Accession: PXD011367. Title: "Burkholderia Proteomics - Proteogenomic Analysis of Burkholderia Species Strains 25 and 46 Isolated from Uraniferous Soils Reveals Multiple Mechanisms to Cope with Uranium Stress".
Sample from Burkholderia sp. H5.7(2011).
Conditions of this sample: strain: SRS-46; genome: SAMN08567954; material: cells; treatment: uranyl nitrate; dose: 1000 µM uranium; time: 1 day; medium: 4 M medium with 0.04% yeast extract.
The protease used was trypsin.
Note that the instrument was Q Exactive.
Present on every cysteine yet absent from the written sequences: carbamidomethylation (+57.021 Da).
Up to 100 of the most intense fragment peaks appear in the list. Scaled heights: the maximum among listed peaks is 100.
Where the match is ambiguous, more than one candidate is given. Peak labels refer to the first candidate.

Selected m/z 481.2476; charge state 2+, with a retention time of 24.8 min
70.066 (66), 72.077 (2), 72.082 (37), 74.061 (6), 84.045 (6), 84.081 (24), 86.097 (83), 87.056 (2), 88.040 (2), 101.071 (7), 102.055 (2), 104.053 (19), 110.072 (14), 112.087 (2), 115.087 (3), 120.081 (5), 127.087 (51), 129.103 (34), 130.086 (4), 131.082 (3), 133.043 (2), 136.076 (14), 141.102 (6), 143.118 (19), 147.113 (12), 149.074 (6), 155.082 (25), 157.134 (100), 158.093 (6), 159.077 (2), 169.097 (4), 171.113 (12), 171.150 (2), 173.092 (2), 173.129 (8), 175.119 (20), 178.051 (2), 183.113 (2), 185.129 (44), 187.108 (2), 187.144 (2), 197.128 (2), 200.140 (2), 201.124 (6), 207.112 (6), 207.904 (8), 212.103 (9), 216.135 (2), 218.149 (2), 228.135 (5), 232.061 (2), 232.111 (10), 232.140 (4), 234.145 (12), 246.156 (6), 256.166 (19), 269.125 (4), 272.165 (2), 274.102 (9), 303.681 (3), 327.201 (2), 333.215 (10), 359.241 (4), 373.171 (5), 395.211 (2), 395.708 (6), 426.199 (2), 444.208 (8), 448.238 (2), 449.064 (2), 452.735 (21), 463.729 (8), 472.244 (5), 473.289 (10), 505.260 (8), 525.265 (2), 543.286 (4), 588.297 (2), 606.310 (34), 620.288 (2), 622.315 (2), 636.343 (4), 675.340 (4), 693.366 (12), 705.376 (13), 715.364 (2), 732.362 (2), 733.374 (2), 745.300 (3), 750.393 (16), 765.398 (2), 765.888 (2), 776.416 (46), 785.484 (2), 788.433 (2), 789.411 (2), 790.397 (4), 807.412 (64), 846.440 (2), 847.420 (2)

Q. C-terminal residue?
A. Arginine, i.e. R.

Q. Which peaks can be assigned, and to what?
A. 70.066 (Imm-P), 86.097 (Imm-L/I), 87.056 (Imm-N), 112.087 (Imm-R-NH3), 127.087 (a2), 136.076 (Imm-Y), 155.082 (b2), 158.093 (y1-NH3), 175.119 (y1), 212.103 (b3), 246.156 (y2), 269.125 (b4), 359.241 (y3), 452.735 (y9²⁺), 472.244 (precursor-H2O²⁺), 473.289 (y4), 636.343 (y5), 693.366 (y6), 750.393 (y7), 807.412 (y8)

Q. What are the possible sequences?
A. GPGGGYNLAR (99%)

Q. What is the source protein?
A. Rrf2 family transcriptional regulator (VL15_23120, A0A0J5WTT9, Burkholderia cepacia), residues 60 to 69; it is shared, with other genes numbering 3.